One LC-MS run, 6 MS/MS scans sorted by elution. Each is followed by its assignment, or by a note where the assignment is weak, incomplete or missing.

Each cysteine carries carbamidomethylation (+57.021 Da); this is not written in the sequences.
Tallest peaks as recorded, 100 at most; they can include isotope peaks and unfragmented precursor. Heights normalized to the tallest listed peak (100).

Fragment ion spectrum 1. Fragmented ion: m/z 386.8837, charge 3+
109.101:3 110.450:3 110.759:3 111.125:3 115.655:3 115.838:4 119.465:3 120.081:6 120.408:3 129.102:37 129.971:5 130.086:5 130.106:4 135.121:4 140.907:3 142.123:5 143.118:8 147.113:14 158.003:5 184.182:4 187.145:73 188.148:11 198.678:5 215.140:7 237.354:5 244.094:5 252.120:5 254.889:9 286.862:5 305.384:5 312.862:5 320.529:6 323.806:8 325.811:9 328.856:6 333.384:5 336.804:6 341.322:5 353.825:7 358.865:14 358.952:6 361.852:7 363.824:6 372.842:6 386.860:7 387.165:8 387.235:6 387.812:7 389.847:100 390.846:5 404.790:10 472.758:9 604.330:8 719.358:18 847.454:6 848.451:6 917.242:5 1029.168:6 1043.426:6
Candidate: TIPKDQDTLK
Conf.: fairly confident
Molecular formula: C50H87N13O18; Organism: Plasmodium berghei
Assignments: a2 at 187.145; y1-H2O at 129.102; y6 at 719.358; y1 at 147.113; a2+i at 188.148; y8(2+) at 472.758; y5 at 604.330; b2 at 215.140; y7+i at 848.451; y7 at 847.454; y1-NH3 at 130.086; y1-H2O+i at 130.106

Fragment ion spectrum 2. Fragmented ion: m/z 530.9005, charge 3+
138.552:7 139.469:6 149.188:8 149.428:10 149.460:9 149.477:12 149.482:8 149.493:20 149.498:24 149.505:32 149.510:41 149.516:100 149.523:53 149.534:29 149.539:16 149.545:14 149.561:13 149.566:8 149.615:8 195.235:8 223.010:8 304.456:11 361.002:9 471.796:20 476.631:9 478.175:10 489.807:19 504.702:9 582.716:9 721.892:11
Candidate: unknown

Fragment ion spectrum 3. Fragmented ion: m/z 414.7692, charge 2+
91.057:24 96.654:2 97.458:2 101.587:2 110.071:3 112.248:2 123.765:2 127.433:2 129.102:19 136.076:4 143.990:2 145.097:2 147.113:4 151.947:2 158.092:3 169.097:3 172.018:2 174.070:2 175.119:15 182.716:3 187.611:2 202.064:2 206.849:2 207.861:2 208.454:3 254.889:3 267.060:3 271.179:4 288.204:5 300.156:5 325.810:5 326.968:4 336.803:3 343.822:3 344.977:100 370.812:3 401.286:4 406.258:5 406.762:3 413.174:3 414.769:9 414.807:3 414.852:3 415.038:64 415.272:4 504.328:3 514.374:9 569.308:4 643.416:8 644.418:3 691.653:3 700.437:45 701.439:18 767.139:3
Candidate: KGEIILR
Conf.: confident
Molecular formula: C37H69N11O10; Organism: Plasmodium berghei
Assignments: y6 at 700.437; y6+i at 701.439; y1 at 175.119; precursor(2+) at 414.769; y4 at 514.374; y5 at 643.416; y2 at 288.204; precursor-NH3(2+) at 406.258; GEI internal at 300.156; y3 at 401.286; y2-NH3 at 271.179; b2-NH3 at 169.097; y5+i at 644.418; precursor-NH3(2+)+i at 406.762; y1-NH3 at 158.092

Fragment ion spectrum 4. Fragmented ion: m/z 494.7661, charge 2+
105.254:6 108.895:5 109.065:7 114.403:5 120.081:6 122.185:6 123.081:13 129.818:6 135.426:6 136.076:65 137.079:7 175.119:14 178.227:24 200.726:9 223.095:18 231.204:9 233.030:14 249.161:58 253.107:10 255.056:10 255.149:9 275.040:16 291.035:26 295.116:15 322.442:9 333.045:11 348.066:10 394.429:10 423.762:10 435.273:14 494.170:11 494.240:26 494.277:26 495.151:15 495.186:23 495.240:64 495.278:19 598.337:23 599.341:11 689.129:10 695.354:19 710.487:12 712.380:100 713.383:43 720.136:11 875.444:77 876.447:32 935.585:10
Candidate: IYNYFLR
Conf.: fairly confident
Molecular formula: C49H69N11O11; Organism: Plasmodium berghei
Assignments: y5 at 712.380; y6 at 875.444; immonium Y at 136.076; a2 at 249.161; y5+i at 713.383; y6+i at 876.447; y4 at 598.337; y5-NH3 at 695.354; y1 at 175.119; y3 at 435.273; y4+i at 599.341; immonium Y+i at 137.079; immonium F at 120.081

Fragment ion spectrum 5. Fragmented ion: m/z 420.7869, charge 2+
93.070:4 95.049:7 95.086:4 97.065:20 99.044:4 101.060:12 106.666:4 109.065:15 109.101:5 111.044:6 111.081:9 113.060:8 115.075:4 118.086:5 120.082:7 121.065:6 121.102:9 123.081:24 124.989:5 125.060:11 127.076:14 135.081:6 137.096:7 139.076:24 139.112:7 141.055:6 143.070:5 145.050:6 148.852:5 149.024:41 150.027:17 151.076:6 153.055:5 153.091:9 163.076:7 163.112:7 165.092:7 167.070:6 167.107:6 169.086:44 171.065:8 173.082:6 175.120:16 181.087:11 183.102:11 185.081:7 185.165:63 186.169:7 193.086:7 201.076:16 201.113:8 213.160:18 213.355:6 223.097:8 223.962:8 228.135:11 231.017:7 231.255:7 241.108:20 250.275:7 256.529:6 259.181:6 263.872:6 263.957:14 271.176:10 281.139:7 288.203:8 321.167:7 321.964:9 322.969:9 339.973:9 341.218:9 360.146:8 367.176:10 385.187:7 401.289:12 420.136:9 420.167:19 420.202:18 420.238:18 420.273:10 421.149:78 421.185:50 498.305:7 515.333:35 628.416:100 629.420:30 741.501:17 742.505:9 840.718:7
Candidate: VIINILR
Conf.: fairly confident
Molecular formula: C39H73N11O9
Assignments: y5 at 628.416; a2 at 185.165; y4 at 515.333; y5+i at 629.420; b2 at 213.160; y6 at 741.501; y1 at 175.120; y3 at 401.289; y2-NH3 at 271.176; y6+i at 742.505; IIN internal at 341.218; y2 at 288.203; a2+i at 186.169; y4-NH3 at 498.305

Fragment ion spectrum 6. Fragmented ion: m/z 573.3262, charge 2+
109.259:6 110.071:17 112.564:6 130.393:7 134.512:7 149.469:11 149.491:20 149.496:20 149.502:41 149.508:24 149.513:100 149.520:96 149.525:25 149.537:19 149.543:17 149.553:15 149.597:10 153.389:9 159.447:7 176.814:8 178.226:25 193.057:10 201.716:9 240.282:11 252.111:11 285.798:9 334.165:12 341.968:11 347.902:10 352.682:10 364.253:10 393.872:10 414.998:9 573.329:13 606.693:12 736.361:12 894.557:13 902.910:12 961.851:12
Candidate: no confident match

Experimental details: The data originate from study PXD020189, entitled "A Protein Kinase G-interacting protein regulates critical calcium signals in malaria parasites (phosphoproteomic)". This sample is of Plasmodium berghei ANKA origin. Experimental condition: strain: ANKA. The digestion used trypsin. The experiment used Orbitrap Fusion Lumos as its mass spectrometer.